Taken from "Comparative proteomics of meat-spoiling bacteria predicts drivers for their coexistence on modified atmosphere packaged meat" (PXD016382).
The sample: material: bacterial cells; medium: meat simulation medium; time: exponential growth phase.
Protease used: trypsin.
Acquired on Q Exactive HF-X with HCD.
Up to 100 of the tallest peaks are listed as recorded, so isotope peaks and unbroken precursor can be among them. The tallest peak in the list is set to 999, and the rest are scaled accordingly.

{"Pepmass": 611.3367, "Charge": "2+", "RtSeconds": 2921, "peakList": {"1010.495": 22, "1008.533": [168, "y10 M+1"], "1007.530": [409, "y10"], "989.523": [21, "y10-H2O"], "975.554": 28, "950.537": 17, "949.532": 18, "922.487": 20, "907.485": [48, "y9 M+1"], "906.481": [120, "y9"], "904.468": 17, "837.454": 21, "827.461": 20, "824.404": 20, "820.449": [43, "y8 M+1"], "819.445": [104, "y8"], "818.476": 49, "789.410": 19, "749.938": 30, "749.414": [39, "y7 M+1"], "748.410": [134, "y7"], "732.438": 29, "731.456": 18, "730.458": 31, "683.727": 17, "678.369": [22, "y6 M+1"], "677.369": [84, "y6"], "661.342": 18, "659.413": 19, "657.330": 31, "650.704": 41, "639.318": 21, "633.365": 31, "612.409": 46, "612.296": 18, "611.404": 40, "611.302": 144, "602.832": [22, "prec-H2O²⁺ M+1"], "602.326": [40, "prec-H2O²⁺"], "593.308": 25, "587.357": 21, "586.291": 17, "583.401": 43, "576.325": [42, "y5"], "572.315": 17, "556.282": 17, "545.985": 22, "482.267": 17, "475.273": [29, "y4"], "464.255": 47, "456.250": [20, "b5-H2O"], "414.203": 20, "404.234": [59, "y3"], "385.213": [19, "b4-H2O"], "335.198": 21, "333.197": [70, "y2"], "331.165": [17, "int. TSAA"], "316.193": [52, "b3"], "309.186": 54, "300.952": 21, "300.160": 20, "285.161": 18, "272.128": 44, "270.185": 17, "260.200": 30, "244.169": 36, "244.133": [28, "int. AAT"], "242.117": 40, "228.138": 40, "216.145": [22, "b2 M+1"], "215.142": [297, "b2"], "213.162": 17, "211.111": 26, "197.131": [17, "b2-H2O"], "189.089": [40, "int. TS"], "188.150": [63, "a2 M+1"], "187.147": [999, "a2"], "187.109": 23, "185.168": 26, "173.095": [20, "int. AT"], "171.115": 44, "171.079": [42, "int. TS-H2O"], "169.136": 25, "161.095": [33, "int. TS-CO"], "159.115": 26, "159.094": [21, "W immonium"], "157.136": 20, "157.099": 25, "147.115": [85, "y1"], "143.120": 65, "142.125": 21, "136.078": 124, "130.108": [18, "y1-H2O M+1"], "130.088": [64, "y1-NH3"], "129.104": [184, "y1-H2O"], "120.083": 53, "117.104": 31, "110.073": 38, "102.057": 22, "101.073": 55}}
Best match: TITSAATTAAWK
Confidence: 99%
Alternative assignments: none close
Modified residues: none; Monoisotopic mass: 1220.6401 Da; Intensity explained: 63%; Backbone bonds with an ion: 10 of 11; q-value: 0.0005; Source protein: Elongation factor G (fusA, A0A1D2JVD7); Protein positions: 62-73